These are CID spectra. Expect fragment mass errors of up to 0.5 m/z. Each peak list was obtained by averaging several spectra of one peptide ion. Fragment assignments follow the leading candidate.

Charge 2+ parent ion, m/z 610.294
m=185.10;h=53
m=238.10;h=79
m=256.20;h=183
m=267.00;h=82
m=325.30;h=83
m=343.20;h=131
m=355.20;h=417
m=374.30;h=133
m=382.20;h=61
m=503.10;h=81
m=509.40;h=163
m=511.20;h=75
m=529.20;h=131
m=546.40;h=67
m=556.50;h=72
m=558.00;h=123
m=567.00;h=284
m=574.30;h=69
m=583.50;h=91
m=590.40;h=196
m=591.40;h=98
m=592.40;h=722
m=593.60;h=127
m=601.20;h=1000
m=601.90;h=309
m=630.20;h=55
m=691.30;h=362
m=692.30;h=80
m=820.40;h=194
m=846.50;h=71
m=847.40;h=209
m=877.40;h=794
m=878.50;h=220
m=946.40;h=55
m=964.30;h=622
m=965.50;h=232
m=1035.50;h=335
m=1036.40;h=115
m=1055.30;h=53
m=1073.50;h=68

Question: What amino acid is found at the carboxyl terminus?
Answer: Lysine, i.e. K.

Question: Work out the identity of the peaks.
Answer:
mz,ion
185.10,b2
238.10,b3-H2O
256.20,b3
325.30,b4-H2O
343.20,b4
374.30,y4
382.20,b5-H2O
503.10,y5
509.40,y11-H2O^2+
511.20,b6-H2O
529.20,b6
558.00,y12-H2O^2+
567.00,y12^2+
590.40,y6
591.40,y6 M+1
601.20,precursor-H2O^2+
630.20,b7
691.30,y7
692.30,y7 M+1
820.40,y8
846.50,b9
877.40,y9
878.50,y9 M+1
964.30,y10
1035.50,y11
1036.40,y11 M+1
1073.50,b12

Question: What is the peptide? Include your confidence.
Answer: SPASGETSEAGVK
Match probability: 0.99
Not ruled out: none

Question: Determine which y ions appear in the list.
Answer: y4, y5, y6, y7, y8, y9, y10, y11 and y12.

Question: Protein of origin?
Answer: Uncharacterized serine-rich protein C18E5.07 (SPBC18E5.07, O94497), residues 516 to 528.